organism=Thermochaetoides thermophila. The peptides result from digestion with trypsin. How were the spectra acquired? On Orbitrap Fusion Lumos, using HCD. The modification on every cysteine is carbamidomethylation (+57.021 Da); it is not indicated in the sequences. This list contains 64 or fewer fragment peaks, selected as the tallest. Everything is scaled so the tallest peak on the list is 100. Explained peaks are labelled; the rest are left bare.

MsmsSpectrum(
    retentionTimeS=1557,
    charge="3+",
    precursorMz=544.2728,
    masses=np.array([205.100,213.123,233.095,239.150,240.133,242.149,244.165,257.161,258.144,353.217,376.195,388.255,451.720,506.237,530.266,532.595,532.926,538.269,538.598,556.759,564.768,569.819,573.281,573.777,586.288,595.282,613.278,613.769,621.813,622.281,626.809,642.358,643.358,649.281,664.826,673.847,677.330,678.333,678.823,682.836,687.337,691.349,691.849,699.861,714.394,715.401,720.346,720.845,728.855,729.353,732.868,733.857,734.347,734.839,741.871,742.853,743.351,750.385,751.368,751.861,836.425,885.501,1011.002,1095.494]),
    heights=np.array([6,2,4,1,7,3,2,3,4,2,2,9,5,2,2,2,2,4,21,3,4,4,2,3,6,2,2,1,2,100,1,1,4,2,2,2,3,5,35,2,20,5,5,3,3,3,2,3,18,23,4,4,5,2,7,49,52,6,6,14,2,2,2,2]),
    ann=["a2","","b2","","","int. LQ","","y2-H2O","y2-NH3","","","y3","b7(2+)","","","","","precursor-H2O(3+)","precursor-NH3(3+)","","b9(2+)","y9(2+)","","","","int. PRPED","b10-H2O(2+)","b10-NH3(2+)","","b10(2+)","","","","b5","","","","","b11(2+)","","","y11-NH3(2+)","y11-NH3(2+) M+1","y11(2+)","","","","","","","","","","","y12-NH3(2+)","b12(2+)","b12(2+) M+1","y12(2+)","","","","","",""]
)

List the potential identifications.
MTMERPRPEDLQK
Conf.: very high